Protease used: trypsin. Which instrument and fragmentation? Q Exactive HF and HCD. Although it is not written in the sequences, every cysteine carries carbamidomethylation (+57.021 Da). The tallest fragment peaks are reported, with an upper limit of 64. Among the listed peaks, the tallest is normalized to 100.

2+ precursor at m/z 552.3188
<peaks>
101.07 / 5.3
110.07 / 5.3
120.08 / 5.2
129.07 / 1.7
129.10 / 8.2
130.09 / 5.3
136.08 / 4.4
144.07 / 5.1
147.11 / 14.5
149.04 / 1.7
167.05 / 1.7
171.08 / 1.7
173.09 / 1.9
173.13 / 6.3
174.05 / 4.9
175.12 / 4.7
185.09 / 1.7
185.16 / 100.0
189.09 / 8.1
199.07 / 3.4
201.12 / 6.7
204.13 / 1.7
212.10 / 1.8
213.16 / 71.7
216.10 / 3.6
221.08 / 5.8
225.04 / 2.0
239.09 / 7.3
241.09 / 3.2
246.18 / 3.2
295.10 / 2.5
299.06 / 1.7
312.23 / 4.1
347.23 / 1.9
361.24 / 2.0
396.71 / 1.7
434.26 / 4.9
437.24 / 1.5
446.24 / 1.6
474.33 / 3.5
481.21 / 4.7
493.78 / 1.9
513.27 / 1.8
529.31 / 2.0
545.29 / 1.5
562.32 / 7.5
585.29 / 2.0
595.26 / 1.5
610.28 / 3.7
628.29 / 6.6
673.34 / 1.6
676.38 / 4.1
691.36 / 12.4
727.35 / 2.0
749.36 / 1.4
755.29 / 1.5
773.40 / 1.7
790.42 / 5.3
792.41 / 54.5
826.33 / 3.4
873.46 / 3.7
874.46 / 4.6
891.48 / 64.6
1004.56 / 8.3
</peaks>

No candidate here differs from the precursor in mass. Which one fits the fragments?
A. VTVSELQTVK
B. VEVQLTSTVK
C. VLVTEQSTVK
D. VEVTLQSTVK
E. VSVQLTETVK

C

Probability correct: 99%
Annotation:
101.07	Imm-Q
129.10	y1-H2O
130.09	y1-NH3
147.11	y1
171.08	int. ST-H2O
173.13	int. VT-CO
185.16	a2
189.09	int. ST
201.12	int. VT
213.16	b2
216.10	int. QS
246.18	y2
312.23	b3
347.23	y3
396.71	y7 2+
434.26	y4
437.24	y8-H2O 2+
446.24	y8 2+
493.78	y9-H2O 2+
545.29	y5-NH3
562.32	y5
691.36	y6
792.41	y7
873.46	y8-H2O
891.48	y8
1004.56	y9